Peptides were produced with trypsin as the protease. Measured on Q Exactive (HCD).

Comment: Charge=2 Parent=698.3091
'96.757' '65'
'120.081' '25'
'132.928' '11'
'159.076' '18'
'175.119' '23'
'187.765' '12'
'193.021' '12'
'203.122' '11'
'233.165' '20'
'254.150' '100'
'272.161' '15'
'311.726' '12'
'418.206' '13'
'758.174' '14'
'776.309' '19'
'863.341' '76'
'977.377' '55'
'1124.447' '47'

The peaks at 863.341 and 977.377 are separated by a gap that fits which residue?
The interval measures 114.036 and matches asparagine (N), residue mass 114.043.

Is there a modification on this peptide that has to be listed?
No modification to report.

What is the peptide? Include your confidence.
- GTLFNSNEDNER (confidence 99%)

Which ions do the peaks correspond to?
- b3-H2O+, 254.150
- y7+, 863.341
- y8+, 977.377
- y9+, 1124.447
- immonium F, 120.081
- y1+, 175.119
- y6+, 776.309
- b2+, 159.076
- b3+, 272.161
- y3+, 418.206

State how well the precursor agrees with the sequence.
Theoretical m/z 698.3104; mass error -1.9 ppm.